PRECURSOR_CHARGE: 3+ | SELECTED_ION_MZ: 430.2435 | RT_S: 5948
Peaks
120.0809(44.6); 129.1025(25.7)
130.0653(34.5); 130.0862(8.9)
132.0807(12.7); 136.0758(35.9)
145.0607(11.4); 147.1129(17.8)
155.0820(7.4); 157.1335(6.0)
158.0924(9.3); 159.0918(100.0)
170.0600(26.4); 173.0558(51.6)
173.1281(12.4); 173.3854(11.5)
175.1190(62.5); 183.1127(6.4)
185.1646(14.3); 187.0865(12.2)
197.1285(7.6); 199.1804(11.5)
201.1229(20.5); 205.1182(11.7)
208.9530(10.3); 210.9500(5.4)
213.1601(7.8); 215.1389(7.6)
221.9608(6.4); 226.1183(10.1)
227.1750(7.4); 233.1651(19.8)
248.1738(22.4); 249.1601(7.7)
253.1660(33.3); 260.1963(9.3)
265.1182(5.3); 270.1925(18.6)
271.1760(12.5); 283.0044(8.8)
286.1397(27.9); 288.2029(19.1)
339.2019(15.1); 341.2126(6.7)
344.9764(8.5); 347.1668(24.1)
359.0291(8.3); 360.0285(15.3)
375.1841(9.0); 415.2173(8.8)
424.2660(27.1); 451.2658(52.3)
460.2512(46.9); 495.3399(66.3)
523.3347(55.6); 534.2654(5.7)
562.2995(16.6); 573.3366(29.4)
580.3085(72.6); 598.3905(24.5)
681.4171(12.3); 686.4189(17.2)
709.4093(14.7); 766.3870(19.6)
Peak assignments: 175.1190 (y1), 288.2029 (y2), 451.2658 (y3), 580.3085 (y4), 766.3870 (y5), 270.1925 (b2), 424.2660 (b4), 523.3347 (b5), 709.4093 (b6), 158.0924 (y1-NH3), 271.1760 (y2-NH3), 562.2995 (y4-H2O), 375.1841 (y5-NH3²⁺), 253.1660 (b2-NH3), 495.3399 (a5), 681.4171 (a6), 155.0820 (int PG), 136.0758 (Imm-Y), 159.0918 (Imm-W)
Top candidate: LRPGVWEYIR
Confidence: 0.99
Chemical formula: C61H93N17O14
Calculated monoisotopic mass: 1287.7088 Da
Error: -0.1 ppm
Explained intensity: 47%
Backbone bonds with an ion: 7 of 9
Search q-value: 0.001
Neutral mass: 1287.709 Da

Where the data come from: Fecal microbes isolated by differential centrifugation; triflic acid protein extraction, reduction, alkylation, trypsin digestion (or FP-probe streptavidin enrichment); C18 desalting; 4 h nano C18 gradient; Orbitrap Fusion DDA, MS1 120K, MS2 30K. The sample: organism: human gut microbiota; material: fecal microbes (stool). Digestion protease: trypsin. Spectra were recorded on Orbitrap Fusion using HCD fragmentation.